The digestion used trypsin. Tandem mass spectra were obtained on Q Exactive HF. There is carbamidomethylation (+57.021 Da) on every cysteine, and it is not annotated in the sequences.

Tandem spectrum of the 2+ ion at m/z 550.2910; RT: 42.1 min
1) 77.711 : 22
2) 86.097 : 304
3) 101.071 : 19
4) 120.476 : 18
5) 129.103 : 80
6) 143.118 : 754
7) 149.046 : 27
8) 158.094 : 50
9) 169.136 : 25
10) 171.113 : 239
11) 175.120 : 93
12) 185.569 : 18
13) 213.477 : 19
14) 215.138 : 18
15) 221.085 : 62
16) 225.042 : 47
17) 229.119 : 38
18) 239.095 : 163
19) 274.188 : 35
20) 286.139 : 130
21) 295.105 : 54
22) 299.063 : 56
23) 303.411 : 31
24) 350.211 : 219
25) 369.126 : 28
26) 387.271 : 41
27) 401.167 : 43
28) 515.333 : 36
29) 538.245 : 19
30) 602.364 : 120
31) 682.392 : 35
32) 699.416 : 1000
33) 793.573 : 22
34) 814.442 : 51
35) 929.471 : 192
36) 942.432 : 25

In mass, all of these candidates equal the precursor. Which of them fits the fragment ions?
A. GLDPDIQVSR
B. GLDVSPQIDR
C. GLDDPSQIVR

Candidate C, GLDDPSQIVR. In terms of matched b and y ions, the counts are 6 for A, 5 for B and 12 for C.

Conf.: firm
Assignments:
* 86.097 = imm. L/I
* 101.071 = imm. Q
* 143.118 = a2
* 158.094 = y1-NH3
* 171.113 = b2
* 175.120 = y1
* 229.119 = internal LD
* 274.188 = y2
* 286.139 = b3
* 350.211 = y6^2
* 387.271 = y3
* 401.167 = b4
* 515.333 = y4
* 602.364 = y5
* 682.392 = y6-NH3
* 699.416 = y6
* 814.442 = y7
* 929.471 = y8